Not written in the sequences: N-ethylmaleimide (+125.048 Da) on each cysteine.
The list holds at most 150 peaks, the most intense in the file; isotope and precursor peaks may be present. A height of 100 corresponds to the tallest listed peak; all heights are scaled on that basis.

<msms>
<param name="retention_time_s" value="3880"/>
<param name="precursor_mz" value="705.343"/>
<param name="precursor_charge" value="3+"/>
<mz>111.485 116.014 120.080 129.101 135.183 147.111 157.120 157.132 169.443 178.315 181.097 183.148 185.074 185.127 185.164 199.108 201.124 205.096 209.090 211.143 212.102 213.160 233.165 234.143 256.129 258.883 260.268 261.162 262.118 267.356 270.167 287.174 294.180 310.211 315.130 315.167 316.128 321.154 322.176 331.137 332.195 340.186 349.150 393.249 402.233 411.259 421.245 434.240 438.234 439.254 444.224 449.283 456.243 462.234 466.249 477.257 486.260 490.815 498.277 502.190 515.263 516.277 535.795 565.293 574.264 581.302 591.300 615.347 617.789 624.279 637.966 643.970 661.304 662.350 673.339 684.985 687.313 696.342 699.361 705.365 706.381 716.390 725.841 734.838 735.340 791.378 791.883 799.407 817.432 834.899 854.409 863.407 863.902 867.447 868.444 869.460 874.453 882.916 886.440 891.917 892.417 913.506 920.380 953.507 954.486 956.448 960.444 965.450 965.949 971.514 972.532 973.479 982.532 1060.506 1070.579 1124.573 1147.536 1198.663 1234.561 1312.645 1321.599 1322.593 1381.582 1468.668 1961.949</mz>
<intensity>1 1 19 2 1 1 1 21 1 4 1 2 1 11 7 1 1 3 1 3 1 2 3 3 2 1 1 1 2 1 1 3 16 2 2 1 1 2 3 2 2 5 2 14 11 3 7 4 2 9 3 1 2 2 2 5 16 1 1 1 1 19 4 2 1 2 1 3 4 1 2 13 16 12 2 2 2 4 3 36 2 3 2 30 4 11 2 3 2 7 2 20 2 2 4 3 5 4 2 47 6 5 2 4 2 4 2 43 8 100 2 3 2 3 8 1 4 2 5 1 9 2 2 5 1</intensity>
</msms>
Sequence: ALFGGSLFSSSSSSHPYPASK, firm
Molecular formula: C95H140N24O31
Explained intensity: 48%
From protein: non-specific serine/threonine protein kinase (FGENESH: predicted gene_12.273, A0A0K3CNI5)
Residues: 243-263
Neutral mass: 2113.007 Da
Stretches of unproven order: A1-L2, P18-A19
Fragment assignments: {"891.917": "y18^2", "965.450": "y19^2", "734.838": "y14^2", "157.132": "a2", "863.407": "y17^2", "120.080": "imm F", "661.304": "y13^2", "643.970": "y19^3", "662.350": "y6", "185.127": "b2", "402.233": "y4", "791.378": "y15^2", "1321.599": "y13", "965.949": "y19^2 13C", "834.899": "y16^2", "892.417": "y18^2 13C", "1234.561": "y12", "1468.668": "y14", "882.916": "y18-18^2", "735.340": "y14^2 13C", "956.448": "y9-17", "1147.536": "y11", "617.789": "y12^2", "799.407": "y7", "205.096": "int FG", "287.174": "y3-18", "1060.506": "y10", "973.479": "y9", "234.143": "y2", "854.409": "y17-18^2", "256.129": "int PAS", "1322.593": "y13 13C", "332.195": "b3", "262.118": "int FGG", "863.902": "y17^2 13C", "791.883": "y15^2 13C", "349.150": "int FGGS", "886.440": "y8", "565.293": "y5", "129.101": "y1-18", "515.263": "b6-18", "315.167": "int GGSL", "201.124": "int SL", "147.111": "y1"}

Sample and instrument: Species listed for the study: Yarrowia lipolytica and Rhodotorula toruloides. Experimental condition: strain: IFO0880; material: cells; method: label-free data-dependent acquisition, Orbitrap Fusion Lumos. The protein sample was treated with trypsin for digestion. Fragmentation was carried out by HCD.